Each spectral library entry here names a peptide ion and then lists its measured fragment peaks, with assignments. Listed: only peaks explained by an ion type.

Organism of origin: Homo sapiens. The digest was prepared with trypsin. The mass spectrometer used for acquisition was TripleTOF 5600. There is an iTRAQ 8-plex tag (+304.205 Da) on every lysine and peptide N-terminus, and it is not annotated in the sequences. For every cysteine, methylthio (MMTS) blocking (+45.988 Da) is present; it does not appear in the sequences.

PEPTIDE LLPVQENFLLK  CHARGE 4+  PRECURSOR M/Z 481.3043
227.175; 3.52 internal LL
228.132; 5.64 internal VQ
244.093; 5.54 internal EN
325.189; 14.86 internal PVQ
372.150; 5.86 internal QEN
418.296; 100.00 b1
451.315; 54.30 y1
454.229; 7.76 internal PVQE
503.390; 5.83 a2
531.378; 46.83 b2
564.398; 30.98 y2
727.504; 10.58 b4
855.563; 3.96 b5
984.615; 3.57 b6
Conf.: confident